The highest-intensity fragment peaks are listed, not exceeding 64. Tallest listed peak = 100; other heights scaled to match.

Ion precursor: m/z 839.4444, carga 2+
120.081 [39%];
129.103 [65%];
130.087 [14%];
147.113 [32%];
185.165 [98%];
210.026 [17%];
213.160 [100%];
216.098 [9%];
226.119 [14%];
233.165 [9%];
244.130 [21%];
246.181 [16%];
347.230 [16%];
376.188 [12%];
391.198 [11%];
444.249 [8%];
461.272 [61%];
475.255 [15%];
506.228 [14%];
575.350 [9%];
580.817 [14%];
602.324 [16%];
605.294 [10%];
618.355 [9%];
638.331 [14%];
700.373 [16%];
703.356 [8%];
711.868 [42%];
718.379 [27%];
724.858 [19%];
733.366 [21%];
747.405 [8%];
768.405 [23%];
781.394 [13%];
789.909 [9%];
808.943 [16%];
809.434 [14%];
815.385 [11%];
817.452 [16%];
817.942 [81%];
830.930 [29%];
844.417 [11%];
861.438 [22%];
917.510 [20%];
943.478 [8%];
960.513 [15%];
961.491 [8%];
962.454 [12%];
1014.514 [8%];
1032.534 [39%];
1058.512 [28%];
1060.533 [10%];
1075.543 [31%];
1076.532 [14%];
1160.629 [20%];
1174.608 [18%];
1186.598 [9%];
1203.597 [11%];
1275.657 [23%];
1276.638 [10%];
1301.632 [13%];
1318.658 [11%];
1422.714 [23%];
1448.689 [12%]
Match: VLFDKDVNER[+0.9840]NTVK (prob. 0.80); VLFDKDVNERN[+0.9840]TVK (prob. 0.10)
Protein match: Signal transducer and activator of transcription 1-alpha/beta (STAT1, P42224)
Organism: Homo sapiens
Neutral mass: 1676.874 Da
Matched peaks (best match):
b2	213.160
a2	185.165
y1-H2O	129.103
y4	461.272
a9	1032.534
Imm-F	120.081
y1	147.113
y9	1075.543
p-NH3^2	830.930
y9-NH3	1058.512
b6	718.379
y7	861.438
int(DK)	244.130
y12^2	733.366
y12-NH3^2	724.858
b6-H2O	700.373
y2	246.181
y10^2	602.324
y3	347.230
b7	817.452
b4	475.255
y8	960.513
y1-NH3	130.087
int(FDKD)	506.228
y13-NH3^2	781.394
y11-NH3	1301.632
int(LFD)	376.188
y12-NH3	1448.689
y11	1318.658
int(FDK)	391.198
y7-NH3	844.417
b9	1060.533
y13^2	789.909
y5	618.355
y10-NH3	1186.598
int(NT)	216.098
y4-NH3	444.249
y6	747.405
y8-NH3	943.478

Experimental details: enzyme=trypsin. Instrument: Q Exactive, HCD.